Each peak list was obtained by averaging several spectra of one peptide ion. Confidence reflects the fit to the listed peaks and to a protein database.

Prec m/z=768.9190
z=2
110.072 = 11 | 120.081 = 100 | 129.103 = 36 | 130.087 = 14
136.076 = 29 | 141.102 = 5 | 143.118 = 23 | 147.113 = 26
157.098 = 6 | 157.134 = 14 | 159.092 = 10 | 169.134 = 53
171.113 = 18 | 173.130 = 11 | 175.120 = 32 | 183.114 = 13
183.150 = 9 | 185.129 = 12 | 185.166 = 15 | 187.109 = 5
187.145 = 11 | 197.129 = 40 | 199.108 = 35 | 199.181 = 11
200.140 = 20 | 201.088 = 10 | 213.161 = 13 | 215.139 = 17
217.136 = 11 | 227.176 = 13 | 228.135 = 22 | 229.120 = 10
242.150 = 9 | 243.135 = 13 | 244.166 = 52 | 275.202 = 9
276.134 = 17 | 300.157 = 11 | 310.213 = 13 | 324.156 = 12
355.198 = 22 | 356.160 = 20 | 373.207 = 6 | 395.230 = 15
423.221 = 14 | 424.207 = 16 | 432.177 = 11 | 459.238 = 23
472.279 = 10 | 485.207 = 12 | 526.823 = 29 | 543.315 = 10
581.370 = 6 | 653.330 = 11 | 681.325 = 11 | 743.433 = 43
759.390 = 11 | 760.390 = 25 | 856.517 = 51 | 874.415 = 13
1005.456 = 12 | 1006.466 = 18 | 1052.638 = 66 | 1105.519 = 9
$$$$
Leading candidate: E[Glu->pyro-Glu]FPEPVISIAVEPK
Posterior probability: 99%
Alternative assignments: none found
Theoretical neutral mass: 1535.8235 Da
Explained intensity: 46%
Bond coverage: 9 of 13
From protein: Elongation factor G (fusA, P0A6M8)
Location: 410-423
Species: Escherichia coli
Stretches of unproven order: E1-P3, P5-V6, S8-I9
Fragment ions:
120.081,immonium F
129.103,y1-H2O
130.087,y1-NH3
147.113,y1
244.166,y2
300.157,internal AVE
310.213,internal PVI
324.156,internal PEP
355.198,y3-H2O
356.160,b3
373.207,y3
423.221,internal PEPV
472.279,y4
485.207,b4
526.823,y10^2
543.315,y5
581.370,internal PVISIA
653.330,a6
681.325,b6
743.433,y7
856.517,y8
1052.638,y10

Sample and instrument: Sample origin: Escherichia coli. MS/MS fragmentation: HCD.